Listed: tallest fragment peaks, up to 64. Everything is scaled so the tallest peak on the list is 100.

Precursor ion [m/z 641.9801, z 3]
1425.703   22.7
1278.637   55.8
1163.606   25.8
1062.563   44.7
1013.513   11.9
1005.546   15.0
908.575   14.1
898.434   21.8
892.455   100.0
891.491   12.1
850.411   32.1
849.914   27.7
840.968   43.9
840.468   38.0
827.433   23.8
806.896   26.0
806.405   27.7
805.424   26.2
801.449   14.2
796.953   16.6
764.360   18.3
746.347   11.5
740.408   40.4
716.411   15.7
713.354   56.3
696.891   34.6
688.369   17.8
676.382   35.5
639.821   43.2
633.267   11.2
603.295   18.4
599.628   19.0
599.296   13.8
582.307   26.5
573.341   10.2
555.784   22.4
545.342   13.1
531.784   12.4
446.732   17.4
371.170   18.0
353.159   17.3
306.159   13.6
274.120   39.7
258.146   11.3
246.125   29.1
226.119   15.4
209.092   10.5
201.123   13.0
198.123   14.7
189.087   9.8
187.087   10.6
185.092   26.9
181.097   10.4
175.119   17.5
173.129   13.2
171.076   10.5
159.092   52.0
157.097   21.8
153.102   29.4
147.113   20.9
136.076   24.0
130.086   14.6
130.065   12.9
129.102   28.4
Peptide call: [+57.0215]-APSWFDTGLSEMRLEK (0.50)
Peak assignments:
mz,ion
147.113,y1 +K
545.342,y4 +RLE
676.382,y5 +M
805.424,y6 +E
892.455,y7 +S
446.732,y7++
1005.546,y8 +L
1062.563,y9 +G
531.784,y9++
1163.606,y10 +T
582.307,y10++
1278.637,y11 +D
639.821,y11++
1425.703,y12 +F
713.354,y12++
849.914,y14++ +SW
898.434,y15++ +P
599.296,y15+++
226.119,b2 +[+57.0215]-AP
129.102,y1-H2O
130.086,y1-NH3
258.146,y2-H2O
198.123,a2
157.097,internal PS-CO
173.129,internal LS-CO
185.092,internal PS
201.123,internal LS
246.125,internal SW-CO
274.120,internal SW
353.159,internal PSW-H2O
371.170,internal PSW
633.267,internal PSWFD
159.092,imm. W
599.628,y15+++ iso1
850.411,y14++ iso1

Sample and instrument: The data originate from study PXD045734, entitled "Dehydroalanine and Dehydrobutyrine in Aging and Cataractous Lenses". The specimen is from Homo sapiens. The sample: material: lens fiber cells; extract: urea-insoluble fraction. Proteins were digested with trypsin. Recorded with HCD fragmentation (instrument: Q Exactive).